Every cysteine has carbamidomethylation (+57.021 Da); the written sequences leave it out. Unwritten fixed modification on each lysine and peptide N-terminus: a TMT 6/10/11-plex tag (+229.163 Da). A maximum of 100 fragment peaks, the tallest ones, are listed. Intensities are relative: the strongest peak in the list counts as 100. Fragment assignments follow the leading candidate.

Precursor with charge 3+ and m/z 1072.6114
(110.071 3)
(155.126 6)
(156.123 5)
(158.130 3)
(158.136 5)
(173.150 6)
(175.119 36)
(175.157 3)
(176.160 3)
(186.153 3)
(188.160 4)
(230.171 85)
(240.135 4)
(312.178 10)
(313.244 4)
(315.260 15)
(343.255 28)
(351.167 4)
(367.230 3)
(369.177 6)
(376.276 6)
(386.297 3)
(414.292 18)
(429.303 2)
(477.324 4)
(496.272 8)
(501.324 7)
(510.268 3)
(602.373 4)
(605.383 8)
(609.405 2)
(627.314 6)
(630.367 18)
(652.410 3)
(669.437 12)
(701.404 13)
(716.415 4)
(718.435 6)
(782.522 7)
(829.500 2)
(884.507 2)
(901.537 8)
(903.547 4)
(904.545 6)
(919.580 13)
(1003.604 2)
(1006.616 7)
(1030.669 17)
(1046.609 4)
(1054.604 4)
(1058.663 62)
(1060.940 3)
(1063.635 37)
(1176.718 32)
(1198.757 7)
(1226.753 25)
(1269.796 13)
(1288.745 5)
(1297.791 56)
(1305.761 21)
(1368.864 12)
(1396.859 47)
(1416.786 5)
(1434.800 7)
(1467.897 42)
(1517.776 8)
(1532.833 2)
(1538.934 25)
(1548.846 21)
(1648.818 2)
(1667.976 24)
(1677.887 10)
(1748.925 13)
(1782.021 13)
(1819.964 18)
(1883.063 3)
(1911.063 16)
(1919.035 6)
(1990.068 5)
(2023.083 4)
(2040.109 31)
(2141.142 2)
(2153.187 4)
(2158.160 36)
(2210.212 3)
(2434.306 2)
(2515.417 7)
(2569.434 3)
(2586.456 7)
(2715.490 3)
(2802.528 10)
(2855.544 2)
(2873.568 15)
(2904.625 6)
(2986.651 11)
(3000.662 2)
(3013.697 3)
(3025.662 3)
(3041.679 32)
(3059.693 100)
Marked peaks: 175.119 is y1; 312.178 is y2; 669.437 is y3; 782.522 is y4; 919.580 is y5; 1006.616 is y6; 1063.635 is y7; 1176.718 is y8; 1305.761 is y9; 1434.800 is y10; 1548.846 is y11; 1677.887 is y12; 1748.925 is y13; 1819.964 is y14; 1919.035 is y15; 1990.068 is y16; 2158.160 is y18; 2515.417 is y19; 2586.456 is y20; 2715.490 is y21; 2802.528 is y22; 2873.568 is y23; 343.255 is b1; 414.292 is b2; 501.324 is b3; 630.367 is b4; 701.404 is b5; 1058.663 is b6; 1226.753 is b8; 1297.791 is b9; 1396.859 is b10; 1467.897 is b11; 1538.934 is b12; 1667.976 is b13; 1782.021 is b14; 1911.063 is b15; 2040.109 is b16; 2153.187 is b17; 2210.212 is b18; 2434.306 is b20; 2904.625 is b22; 3041.679 is b23; 652.410 is y3-NH3; 1046.609 is y7-NH3; 1288.745 is y9-NH3; 1416.786 is y10-H2O; 2141.142 is y18-NH3; 2569.434 is y20-NH3; 2855.544 is y23-H2O; 2023.083 is b16-NH3; 315.260 is a1; 386.297 is a2; 602.373 is a4; 1030.669 is a6; 1198.757 is a8; 1269.796 is a9; 1368.864 is a10; 1883.063 is a15; 3013.697 is a23; 240.135 is int PAA; 429.303 is int AK; 110.071 is H immonium; 230.171 is tag ion
Candidates, best first: {"LASEAKPAAVAAENEEIGSHIKHR": "99%"}
Modifications: only the fixed ones | Elemental formula: C132[13C]12H238N37[15N]3O42 | Matched intensity: 79% | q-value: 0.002 | From protein: Talin-1 (TLN1, Q9Y490) | Location: 1896-1919 | Precursor neutral mass: 3214.812 Da | Order not fixed by the main ion series: P7-A8

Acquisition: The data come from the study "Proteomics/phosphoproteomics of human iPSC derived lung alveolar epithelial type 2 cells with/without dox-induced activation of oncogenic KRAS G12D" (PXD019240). Sample organism: Homo sapiens. Enzyme used for proteolysis: trypsin. The instrument in this experiment was Q Exactive HF-X. Charge deconvolution was applied to those fragments whose charge was readable.